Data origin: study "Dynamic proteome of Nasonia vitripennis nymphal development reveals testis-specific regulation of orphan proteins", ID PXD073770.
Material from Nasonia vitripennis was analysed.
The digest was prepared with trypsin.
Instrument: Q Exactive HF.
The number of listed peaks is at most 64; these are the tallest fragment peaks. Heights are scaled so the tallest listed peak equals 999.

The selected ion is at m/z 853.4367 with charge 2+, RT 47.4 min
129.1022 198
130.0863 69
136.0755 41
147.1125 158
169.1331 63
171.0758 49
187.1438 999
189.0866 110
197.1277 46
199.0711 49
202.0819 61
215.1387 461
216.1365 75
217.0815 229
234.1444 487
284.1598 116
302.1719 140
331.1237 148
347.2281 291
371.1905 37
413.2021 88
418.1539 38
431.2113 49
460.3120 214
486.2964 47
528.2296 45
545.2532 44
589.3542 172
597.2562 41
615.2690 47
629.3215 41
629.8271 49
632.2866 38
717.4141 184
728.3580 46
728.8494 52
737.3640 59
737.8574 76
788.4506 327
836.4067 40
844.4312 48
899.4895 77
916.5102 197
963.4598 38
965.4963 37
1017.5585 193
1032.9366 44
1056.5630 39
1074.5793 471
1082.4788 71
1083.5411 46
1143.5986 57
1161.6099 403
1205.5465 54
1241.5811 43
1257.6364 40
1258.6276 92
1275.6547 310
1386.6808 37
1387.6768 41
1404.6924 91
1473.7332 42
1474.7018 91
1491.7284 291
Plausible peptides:
1. TLSENSGTQAQELLSK [firm]
Modified residues: none; Calculated monoisotopic mass: 1704.8530 Da; Cleavages seen: 14 of 15; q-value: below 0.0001; Taxon: Nasonia vitripennis; Measured neutral mass: 1704.859 Da
Fragment assignments:
129.1022 198 y1-H2O
130.0863 69 y1-NH3
136.0755 41 ?
147.1125 158 y1
169.1331 63 ?
171.0758 49 ?
187.1438 999 a2
189.0866 110 internal SE-CO
197.1277 46 b2-H2O
199.0711 49 internal SE-H2O
202.0819 61 internal NS
215.1387 461 b2
216.1365 75 y2-H2O
217.0815 229 internal SE
234.1444 487 y2
284.1598 116 b3-H2O
302.1719 140 b3
331.1237 148 internal SEN
347.2281 291 y3
371.1905 37 internal QEL
413.2021 88 b4-H2O
418.1539 38 internal SENS
431.2113 49 b4
460.3120 214 y4
486.2964 47 ?
528.2296 45 b5-NH3
545.2532 44 b5
589.3542 172 y5
597.2562 41 ?
615.2690 47 ?
629.3215 41 y12-H2O++
629.8271 49 y12-H2O++ M+1
632.2866 38 b6
717.4141 184 y6
728.3580 46 ?
728.8494 52 ?
737.3640 59 y14-H2O++
737.8574 76 y14-NH3++
788.4506 327 y7
836.4067 40 ?
844.4312 48 p-H2O++
899.4895 77 y8-NH3
916.5102 197 y8
963.4598 38 ?
965.4963 37 ?
1017.5585 193 y9
1032.9366 44 ?
1056.5630 39 y10-H2O
1074.5793 471 y10
1082.4788 71 ?
1083.5411 46 ?
1143.5986 57 y11-H2O
1161.6099 403 y11
1205.5465 54 ?
1241.5811 43 ?
1257.6364 40 y12-H2O
1258.6276 92 y12-NH3
1275.6547 310 y12
1386.6808 37 y13-H2O
1387.6768 41 y13-NH3
1404.6924 91 y13
1473.7332 42 ?
1474.7018 91 y14-NH3
1491.7284 291 y14